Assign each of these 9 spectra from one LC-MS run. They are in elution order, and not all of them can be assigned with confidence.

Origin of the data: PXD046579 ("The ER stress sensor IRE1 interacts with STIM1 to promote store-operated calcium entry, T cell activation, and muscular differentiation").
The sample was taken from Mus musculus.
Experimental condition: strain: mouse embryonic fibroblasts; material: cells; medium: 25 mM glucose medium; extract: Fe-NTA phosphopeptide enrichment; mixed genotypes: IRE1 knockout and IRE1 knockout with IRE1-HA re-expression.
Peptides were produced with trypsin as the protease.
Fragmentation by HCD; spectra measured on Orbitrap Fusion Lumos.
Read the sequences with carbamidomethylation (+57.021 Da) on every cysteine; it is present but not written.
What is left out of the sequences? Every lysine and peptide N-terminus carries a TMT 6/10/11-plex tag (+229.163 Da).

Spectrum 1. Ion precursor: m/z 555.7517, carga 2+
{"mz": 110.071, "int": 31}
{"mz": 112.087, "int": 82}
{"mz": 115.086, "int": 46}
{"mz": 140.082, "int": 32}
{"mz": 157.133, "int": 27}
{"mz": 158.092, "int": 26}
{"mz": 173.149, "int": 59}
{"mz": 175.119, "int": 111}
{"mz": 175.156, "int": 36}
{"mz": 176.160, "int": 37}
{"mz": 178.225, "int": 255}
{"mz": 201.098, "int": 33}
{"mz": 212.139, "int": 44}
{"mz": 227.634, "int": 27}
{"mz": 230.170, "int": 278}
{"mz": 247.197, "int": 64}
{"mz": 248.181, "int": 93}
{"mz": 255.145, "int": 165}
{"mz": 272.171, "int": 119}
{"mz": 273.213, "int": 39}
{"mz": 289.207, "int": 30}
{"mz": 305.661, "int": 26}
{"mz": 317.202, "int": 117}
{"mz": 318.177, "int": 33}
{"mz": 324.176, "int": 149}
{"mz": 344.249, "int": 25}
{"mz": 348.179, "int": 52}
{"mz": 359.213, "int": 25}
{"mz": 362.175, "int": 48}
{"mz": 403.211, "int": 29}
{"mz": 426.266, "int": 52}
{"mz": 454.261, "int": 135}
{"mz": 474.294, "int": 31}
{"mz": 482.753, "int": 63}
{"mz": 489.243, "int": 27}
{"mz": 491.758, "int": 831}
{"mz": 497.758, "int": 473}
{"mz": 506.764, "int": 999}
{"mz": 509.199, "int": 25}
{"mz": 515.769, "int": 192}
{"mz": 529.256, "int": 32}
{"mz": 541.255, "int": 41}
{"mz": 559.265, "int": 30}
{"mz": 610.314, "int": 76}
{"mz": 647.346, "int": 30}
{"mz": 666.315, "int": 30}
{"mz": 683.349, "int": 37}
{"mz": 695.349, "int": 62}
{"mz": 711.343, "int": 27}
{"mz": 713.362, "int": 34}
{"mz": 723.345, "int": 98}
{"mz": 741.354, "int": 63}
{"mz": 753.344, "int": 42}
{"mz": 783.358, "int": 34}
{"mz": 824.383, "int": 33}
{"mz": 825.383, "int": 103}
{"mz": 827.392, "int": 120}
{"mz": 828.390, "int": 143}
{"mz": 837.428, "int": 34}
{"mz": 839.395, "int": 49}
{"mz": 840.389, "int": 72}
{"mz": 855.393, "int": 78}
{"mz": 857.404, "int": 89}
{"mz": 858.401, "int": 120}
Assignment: SHSS(+79.97)MPR
Match probability: 0.60
Other possibilities: SHS(+79.97)SMPR (prob. 0.40)
Localization is not certain.
Fragment matches, assuming the first:
immonium H	110.071
immonium R-NH3	112.087
y1-NH3	158.092
y1	175.119
tag ion	230.170
y2-NH3	255.145
y2	272.171
a1	289.207
b4-H3PO4++	305.661
b1	317.202
y3	403.211
a2	426.266
b2	454.261
parent-H3PO4++	506.764
y5-H3PO4	559.265
b4-H3PO4	610.314
b5-H3PO4	741.354

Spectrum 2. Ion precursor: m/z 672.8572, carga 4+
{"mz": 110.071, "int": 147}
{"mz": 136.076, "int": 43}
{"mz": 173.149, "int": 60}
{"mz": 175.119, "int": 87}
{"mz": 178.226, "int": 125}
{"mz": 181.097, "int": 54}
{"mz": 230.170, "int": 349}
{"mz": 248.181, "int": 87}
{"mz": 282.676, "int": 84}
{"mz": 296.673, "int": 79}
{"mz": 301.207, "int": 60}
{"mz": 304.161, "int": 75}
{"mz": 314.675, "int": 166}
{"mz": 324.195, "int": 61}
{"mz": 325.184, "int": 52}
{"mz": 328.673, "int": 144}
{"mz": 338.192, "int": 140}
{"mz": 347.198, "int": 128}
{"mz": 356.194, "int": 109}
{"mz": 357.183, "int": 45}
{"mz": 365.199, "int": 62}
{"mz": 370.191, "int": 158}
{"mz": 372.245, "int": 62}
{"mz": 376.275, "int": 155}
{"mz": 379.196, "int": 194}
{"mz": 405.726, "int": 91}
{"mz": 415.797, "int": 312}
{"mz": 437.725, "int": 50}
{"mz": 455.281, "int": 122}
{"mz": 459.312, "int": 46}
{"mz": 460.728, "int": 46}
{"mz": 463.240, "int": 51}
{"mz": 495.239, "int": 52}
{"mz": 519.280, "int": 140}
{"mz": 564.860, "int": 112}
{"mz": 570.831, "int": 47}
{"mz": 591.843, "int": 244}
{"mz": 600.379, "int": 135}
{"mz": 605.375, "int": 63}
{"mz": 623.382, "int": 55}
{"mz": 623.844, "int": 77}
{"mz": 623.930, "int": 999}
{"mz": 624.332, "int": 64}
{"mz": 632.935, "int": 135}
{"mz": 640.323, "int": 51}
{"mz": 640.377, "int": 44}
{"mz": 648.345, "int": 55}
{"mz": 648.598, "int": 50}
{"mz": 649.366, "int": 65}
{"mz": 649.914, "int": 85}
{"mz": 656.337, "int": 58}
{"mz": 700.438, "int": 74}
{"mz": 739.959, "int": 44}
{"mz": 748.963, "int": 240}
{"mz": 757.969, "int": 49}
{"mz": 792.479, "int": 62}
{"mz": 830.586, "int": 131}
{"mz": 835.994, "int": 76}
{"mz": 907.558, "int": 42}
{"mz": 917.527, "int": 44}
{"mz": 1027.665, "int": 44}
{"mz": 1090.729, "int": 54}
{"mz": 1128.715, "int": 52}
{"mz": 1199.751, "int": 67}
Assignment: AAM(+15.99)HTYSSPTVATQS(+79.97)PKK
Match probability: 0.80
Other possibilities: AAM(+15.99)HTYSSPTVAT(+79.97)QSPKK (prob. 0.20)
Localization is not certain.
Fragment matches, assuming the first:
immonium H	110.071
immonium Y	136.076
tag ion	230.170
b1	301.207
b4++	328.673
b5-H2O++	370.191
b2	372.245
y1	376.275
b5++	379.196
y3++	415.797
b3-CH4SO	455.281
b6++	460.728
b7-H2O++	495.239
b3	519.280
y6-H3PO4++	564.860
y7-H3PO4++	600.379
y7++	649.366
y8-H3PO4++	649.914
b4	656.337
y9-H3PO4++	700.438
y10-H3PO4++	748.963
y11-H3PO4++	792.479
y3	830.586
y12-H3PO4++	835.994
y13-H3PO4++	917.527
y5-H3PO4	1027.665
y6-H3PO4	1128.715
y7-H3PO4	1199.751

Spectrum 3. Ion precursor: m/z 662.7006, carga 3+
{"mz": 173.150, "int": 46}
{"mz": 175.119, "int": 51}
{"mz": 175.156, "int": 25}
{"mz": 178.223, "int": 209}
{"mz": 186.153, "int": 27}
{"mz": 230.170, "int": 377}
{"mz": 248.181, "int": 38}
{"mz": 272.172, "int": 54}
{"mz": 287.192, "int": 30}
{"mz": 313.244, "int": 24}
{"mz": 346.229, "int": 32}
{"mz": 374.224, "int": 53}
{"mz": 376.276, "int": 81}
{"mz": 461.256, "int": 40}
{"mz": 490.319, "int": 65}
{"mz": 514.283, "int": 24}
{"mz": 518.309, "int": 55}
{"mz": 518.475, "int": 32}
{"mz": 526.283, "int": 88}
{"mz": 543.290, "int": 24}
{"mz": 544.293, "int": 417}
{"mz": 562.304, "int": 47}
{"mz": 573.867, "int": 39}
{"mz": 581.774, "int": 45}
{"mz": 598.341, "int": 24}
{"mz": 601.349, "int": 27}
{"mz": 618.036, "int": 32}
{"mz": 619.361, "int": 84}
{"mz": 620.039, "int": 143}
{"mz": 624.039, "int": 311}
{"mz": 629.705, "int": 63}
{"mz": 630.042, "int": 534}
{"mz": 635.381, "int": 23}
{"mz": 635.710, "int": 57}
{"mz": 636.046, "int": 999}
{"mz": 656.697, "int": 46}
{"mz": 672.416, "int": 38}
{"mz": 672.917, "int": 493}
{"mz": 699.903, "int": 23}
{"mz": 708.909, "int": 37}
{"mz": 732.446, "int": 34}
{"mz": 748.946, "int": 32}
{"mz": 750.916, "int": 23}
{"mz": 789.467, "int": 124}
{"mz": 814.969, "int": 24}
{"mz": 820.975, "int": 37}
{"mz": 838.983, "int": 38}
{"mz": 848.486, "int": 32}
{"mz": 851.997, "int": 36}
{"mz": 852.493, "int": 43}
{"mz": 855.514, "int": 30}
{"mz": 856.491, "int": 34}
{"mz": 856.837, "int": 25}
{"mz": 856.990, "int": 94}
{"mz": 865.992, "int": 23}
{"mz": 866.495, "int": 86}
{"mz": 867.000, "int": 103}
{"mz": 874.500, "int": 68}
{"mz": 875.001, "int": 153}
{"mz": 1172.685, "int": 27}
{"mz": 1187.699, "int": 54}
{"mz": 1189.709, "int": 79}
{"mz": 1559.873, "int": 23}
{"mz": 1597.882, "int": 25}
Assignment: GSST(+79.97)PTKGIENK
Match probability: 0.95
Other possibilities: none close
Calculated mass: 1985.0803 Da
Error: -0.2 ppm
Matched intensity: 42%
Fragment matches:
tag ion	230.170
b1	287.192
a2	346.229
b2	374.224
y1	376.276
b3	461.256
y2	490.319
b4-H3PO4	544.293
y6++	573.867
y3-H2O	601.349
y3	619.361
parent-H3PO4+++	630.042
b9-H3PO4++	635.381
parent-H2O+++	656.697
y8++	672.917
b10-H3PO4++	699.903
y4	732.446
y5	789.467
int PTKGIE	855.514

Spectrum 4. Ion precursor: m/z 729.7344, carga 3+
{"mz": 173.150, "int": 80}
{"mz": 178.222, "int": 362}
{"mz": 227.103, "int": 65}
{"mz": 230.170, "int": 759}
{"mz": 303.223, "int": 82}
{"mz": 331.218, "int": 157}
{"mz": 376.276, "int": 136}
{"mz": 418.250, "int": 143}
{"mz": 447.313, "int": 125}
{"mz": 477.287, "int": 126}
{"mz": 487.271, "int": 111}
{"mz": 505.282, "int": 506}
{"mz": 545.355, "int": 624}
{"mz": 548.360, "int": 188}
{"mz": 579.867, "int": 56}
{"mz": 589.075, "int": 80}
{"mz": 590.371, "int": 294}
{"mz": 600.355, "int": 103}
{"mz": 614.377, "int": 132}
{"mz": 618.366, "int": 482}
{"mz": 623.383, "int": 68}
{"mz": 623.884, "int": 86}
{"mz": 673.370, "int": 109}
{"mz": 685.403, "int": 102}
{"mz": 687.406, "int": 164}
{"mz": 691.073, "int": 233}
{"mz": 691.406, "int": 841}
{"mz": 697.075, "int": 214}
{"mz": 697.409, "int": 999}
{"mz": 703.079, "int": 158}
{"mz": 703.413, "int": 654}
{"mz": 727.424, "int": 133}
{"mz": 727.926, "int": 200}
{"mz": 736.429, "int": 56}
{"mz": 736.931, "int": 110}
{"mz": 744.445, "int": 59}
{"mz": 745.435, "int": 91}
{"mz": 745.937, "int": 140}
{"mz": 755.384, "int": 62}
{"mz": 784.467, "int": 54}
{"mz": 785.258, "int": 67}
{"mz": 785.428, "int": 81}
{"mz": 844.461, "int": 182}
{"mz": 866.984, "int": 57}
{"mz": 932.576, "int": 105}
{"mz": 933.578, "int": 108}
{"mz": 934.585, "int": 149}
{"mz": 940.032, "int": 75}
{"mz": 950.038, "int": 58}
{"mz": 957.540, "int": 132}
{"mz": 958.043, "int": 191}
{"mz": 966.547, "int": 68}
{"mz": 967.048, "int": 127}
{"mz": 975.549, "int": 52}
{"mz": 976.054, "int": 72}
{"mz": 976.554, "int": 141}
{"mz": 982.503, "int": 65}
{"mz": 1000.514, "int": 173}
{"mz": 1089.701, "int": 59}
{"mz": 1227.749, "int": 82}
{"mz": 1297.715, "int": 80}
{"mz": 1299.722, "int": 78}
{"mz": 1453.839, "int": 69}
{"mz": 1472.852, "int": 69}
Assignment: TSSLPESS(+79.97)PSKTAK
Match probability: 0.95
Other possibilities: none close
Calculated mass: 2186.1804 Da
Error: +0.4 ppm
Matched intensity: 50%
Fragment matches:
int PE	227.103
tag ion	230.170
a1	303.223
b1	331.218
y1	376.276
b2	418.250
y2	447.313
a3	477.287
b3-H2O	487.271
b3	505.282
y6++	545.355
y3	548.360
y7-H3PO4++	579.867
a4	590.371
b4-H2O	600.355
b4	618.366
y8-H3PO4++	623.383
y8-H3PO4++ 13C	623.884
parent-H3PO4+++	697.075
b5-H2O	697.409
y10-H3PO4++	736.429
b6	844.461
b8-H3PO4	1000.514
y6	1089.701

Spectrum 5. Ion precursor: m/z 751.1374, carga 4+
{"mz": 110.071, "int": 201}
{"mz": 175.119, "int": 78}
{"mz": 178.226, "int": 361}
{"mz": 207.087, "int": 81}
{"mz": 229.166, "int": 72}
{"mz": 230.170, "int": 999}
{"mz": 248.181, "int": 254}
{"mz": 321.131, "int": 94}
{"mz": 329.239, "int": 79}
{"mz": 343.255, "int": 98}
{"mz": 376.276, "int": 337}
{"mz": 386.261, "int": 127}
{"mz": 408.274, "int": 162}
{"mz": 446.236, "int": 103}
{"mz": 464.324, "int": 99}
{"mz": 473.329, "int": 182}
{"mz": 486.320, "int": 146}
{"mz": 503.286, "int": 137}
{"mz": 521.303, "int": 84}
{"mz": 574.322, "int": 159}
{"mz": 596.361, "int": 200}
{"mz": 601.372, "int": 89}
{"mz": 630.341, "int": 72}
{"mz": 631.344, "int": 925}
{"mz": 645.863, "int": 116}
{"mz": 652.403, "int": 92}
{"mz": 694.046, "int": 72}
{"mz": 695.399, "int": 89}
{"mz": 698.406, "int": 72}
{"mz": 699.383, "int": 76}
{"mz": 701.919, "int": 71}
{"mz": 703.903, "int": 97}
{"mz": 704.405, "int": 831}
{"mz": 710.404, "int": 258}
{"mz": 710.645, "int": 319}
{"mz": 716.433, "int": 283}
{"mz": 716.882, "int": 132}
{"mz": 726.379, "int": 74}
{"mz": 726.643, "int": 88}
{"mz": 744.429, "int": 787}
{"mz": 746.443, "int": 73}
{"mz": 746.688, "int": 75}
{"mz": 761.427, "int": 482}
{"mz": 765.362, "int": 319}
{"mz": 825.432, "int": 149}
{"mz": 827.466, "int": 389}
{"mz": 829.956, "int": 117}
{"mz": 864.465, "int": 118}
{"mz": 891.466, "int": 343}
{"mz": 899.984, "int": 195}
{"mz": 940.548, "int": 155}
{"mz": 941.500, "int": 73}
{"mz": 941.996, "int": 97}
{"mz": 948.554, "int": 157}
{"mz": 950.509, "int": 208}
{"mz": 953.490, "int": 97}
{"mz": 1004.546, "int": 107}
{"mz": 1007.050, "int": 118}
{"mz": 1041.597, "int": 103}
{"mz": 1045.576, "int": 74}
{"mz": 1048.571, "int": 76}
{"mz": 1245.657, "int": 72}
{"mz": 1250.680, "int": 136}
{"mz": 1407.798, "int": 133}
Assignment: LCAGIM(+15.99)ITAS(+79.97)HNPKQDNGYK
Match probability: 0.95
Other possibilities: none close
Calculated mass: 3000.5171 Da
Error: +1.1 ppm
Matched intensity: 67%
Fragment matches:
immonium H	110.071
tag ion	230.170
b1	343.255
y1	376.276
b2	503.286
b3	574.322
y3	596.361
b4	631.344
y8-H2O++	695.399
int PKQD	698.406
y8++	704.405
y4	710.404
a5	716.433
b15+++	726.379
parent-H3PO4++++	726.643
b5	744.429
y9++	761.427
y5	825.432
b6-CH4SO	827.466
y10++	829.956
y11-H3PO4++	864.465
b6	891.466
y12-H3PO4++	899.984
b7-CH4SO	940.548
y13-H3PO4++	950.509
y6	953.490
b7	1004.546
y14-H3PO4++	1007.050
b8-CH4SO	1041.597
b10-H3PO4	1245.657
y8	1407.798

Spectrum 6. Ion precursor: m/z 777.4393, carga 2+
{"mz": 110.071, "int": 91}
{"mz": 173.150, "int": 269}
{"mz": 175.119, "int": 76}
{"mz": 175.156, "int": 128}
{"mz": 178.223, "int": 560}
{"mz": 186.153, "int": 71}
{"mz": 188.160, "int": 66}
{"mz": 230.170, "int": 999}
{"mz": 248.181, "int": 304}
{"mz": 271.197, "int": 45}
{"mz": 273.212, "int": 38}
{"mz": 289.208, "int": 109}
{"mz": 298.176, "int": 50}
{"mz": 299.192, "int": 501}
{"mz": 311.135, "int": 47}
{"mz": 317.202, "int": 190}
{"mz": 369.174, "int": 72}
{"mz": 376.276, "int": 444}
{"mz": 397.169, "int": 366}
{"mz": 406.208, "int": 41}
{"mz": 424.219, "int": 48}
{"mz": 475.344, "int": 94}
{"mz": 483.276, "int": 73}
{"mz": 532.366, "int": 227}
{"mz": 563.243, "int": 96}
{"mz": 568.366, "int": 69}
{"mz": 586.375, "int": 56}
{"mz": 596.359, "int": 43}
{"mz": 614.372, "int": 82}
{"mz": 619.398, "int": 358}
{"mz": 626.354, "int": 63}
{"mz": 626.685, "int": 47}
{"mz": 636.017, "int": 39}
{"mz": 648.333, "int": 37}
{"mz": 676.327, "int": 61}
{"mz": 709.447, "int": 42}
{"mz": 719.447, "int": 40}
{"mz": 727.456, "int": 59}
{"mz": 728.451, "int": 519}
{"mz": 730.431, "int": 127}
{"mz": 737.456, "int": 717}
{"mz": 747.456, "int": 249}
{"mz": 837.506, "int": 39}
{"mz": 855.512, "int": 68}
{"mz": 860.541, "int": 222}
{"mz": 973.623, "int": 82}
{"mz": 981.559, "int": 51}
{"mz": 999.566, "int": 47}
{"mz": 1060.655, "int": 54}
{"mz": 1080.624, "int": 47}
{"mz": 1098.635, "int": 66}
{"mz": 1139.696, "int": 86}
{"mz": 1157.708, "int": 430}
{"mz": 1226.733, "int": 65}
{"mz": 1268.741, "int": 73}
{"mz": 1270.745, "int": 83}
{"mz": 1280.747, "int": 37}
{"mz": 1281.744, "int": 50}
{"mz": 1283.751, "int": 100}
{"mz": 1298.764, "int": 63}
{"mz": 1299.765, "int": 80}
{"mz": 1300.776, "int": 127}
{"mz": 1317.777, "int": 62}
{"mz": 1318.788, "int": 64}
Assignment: S(+79.97)PSLLQSGVK
Match probability: 0.99
Other possibilities: none close
Calculated mass: 1552.8632 Da
Error: +0.6 ppm
Matched intensity: 51%
Fragment matches:
tag ion	230.170
int PSL	298.176
a1	369.174
y1	376.276
b1	397.169
y2	475.344
b3-H3PO4	483.276
y3	532.366
b3-H2O	563.243
b4-H3PO4	596.359
y4	619.398
int PSLLQS	626.354
b4-H2O	676.327
b5-H3PO4	709.447
parent-H3PO4++	728.451
y5-NH3	730.431
y5	747.456
b6-H3PO4	837.506
y6	860.541
y7	973.623
b8-H3PO4	981.559
y8	1060.655
b9-H3PO4	1080.624
y9-H2O	1139.696
y9	1157.708

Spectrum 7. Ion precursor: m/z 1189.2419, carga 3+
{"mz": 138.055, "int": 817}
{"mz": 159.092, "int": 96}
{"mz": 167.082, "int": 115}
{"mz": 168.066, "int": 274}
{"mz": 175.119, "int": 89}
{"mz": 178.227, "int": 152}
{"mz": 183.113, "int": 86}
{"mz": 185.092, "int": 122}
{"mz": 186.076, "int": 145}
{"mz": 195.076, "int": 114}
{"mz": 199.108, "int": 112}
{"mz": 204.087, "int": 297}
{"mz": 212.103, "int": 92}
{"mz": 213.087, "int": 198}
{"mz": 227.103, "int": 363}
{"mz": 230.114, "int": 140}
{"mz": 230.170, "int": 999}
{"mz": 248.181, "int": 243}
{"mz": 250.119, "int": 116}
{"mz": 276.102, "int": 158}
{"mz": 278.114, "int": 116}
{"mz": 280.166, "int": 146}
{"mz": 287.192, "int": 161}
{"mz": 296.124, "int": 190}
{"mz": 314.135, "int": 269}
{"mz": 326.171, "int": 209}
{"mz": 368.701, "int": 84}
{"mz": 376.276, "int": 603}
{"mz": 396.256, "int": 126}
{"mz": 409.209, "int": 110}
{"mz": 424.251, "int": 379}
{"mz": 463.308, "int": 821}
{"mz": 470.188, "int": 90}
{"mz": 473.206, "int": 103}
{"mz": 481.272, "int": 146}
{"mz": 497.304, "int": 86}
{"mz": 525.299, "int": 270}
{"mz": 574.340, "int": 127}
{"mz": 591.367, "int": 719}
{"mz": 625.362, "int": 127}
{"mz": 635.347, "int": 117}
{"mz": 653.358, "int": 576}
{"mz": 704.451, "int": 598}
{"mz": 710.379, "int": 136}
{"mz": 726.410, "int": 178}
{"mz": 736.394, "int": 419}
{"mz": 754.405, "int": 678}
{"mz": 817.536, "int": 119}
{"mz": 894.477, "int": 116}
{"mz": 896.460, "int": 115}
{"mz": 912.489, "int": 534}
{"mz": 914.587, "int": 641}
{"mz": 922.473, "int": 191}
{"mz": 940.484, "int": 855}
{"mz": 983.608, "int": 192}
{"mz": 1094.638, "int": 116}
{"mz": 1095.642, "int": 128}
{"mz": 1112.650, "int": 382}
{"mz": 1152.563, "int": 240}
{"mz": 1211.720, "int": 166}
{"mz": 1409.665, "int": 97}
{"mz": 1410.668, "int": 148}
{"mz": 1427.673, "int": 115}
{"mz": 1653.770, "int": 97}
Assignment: GHTQTWPDTSSPEVM(+15.99)QTQVES(+79.97)PLLQSK
Match probability: 0.99
Other possibilities: none close
Calculated mass: 3564.7213 Da
Error: -4.9 ppm
Matched intensity: 79%
Fragment matches:
immonium W	159.092
int SP-H2O	167.082
int SP	185.092
int PE-CO	199.108
int TQ-H2O	212.103
int PD	213.087
int PE	227.103
int TQ	230.114
tag ion	230.170
int M(+15.99)Q	276.102
b1	287.192
int PDT-H2O	296.124
int PDT	314.135
int PEV	326.171
b5-H2O++	368.701
y1	376.276
a2	396.256
b2	424.251
y2	463.308
int PEVM(+15.99)	473.206
a3	497.304
b3	525.299
y3-NH3	574.340
y3	591.367
a4	625.362
b4-H2O	635.347
b4	653.358
y4	704.451
y10-H2O++	710.379
a5	726.410
b5-H2O	736.394
b5	754.405
y5	817.536
a6	912.489
y6	914.587
b6-H2O	922.473
b6	940.484
y7-H3PO4	983.608
y8-H3PO4	1112.650
b8	1152.563
y9-H3PO4	1211.720
b11-H2O	1409.665
b11-H2O 13C	1410.668
b11	1427.673
b13	1653.770

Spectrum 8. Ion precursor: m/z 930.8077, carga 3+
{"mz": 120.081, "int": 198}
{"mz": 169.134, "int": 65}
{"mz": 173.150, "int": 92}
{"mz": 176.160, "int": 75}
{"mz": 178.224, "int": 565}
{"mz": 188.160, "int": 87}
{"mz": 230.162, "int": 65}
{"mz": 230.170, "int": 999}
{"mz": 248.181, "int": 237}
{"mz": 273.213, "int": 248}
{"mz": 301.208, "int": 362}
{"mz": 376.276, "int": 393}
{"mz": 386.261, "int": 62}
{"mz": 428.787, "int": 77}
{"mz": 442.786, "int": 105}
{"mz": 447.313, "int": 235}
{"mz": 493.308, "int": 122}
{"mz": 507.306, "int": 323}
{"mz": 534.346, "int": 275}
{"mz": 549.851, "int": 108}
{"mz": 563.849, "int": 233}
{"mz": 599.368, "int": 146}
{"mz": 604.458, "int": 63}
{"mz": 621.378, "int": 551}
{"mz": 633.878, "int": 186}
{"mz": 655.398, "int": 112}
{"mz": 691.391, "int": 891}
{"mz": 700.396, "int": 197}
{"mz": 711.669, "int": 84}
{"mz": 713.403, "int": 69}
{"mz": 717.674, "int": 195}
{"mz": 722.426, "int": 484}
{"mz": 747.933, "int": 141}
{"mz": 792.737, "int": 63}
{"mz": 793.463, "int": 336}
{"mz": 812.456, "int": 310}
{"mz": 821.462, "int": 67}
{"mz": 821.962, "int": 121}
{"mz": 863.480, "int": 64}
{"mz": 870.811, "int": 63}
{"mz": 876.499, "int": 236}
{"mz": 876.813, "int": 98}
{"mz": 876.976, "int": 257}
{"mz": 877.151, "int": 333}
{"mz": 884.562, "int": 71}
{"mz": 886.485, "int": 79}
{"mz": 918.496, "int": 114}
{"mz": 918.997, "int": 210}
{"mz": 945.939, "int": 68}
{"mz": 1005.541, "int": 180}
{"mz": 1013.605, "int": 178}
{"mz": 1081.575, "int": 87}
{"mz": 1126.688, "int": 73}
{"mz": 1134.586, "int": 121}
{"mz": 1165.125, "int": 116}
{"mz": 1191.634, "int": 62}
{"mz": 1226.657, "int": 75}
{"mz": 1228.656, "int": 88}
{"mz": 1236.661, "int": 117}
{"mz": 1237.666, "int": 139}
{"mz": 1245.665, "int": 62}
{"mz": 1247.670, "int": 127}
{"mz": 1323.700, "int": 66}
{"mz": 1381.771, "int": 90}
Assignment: APKEELAS(+79.97)DLEEM(+15.99)ATSSAK
Match probability: 0.99
Other possibilities: none close
Calculated mass: 2789.4014 Da
Error: -0.1 ppm
Matched intensity: 63%
Fragment matches:
tag ion	230.170
a1	273.213
b1	301.208
y1	376.276
b4++	442.786
y2	447.313
b5++	507.306
y3	534.346
b6++	563.849
b7++	599.368
y4	621.378
b8-H3PO4++	633.878
b9-H3PO4++	691.391
int PKEE	713.403
y5	722.426
b10-H3PO4++	747.933
y6	793.463
b11-H3PO4++	812.456
y7-CH4SO	876.499
b12-H3PO4++	876.976
b4	884.562
y8-CH4SO	1005.541
b5	1013.605
b6	1126.688
y9-CH4SO	1134.586
y10-CH4SO	1247.670
b9-H3PO4	1381.771

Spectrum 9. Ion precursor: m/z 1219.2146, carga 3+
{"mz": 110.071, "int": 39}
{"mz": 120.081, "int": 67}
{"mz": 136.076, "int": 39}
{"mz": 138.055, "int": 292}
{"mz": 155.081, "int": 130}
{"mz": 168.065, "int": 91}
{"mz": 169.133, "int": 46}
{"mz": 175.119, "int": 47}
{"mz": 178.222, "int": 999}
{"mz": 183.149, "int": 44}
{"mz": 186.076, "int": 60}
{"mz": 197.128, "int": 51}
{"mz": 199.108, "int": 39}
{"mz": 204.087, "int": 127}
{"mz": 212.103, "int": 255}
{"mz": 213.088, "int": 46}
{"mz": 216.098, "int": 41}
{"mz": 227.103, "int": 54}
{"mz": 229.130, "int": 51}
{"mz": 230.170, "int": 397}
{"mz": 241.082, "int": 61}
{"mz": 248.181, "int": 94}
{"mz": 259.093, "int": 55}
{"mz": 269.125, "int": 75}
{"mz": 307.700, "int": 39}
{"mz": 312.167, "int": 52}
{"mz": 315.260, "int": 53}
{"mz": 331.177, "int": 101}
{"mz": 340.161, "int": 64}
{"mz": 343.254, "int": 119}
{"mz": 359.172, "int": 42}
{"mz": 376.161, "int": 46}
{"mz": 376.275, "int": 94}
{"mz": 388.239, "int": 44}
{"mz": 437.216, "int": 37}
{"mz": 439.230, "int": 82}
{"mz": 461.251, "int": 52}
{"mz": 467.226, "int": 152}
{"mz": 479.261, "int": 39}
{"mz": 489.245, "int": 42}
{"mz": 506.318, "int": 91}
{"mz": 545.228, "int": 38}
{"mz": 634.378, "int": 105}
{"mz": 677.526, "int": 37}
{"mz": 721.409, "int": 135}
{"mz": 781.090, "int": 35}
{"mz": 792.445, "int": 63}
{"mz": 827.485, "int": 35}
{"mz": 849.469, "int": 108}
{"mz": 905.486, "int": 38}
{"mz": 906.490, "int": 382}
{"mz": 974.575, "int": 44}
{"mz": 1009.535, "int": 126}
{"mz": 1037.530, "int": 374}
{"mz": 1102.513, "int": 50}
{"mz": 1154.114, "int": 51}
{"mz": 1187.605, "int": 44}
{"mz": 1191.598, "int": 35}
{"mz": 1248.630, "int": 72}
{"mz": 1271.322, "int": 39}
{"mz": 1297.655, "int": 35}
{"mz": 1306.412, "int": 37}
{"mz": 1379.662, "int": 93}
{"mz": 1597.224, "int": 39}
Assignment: LYQSAGGMPGGMPGGFPGGGAPPSGGASS(+79.97)GPTIEEVD
Match probability: 0.30
Other possibilities: LYQSAGGMPGGMPGGFPGGGAPPSGGAS(+79.97)SGPTIEEVD (prob. 0.25); LYQSAGGMPGGMPGGFPGGGAPPS(+79.97)GGASSGPTIEEVD (prob. 0.15); LYQSAGGMPGGMPGGFPGGGAPPSGGASSGPT(+79.97)IEEVD (prob. 0.15)
Localization is not certain.
Fragment matches, assuming the first:
immonium F	120.081
immonium Y	136.076
int PGG	212.103
int SAG	216.098
tag ion	230.170
int PGGG	269.125
a1	315.260
int PGGGA	340.161
b1	343.254
int PGGF	359.172
int PGGGAP	437.216
int PPSGGA	467.226
b2	506.318
b3	634.378
b4	721.409
b5	792.445
b6	849.469
b7	906.490
a8	1009.535
b8	1037.530
b10	1191.598
b11	1248.630
b12	1379.662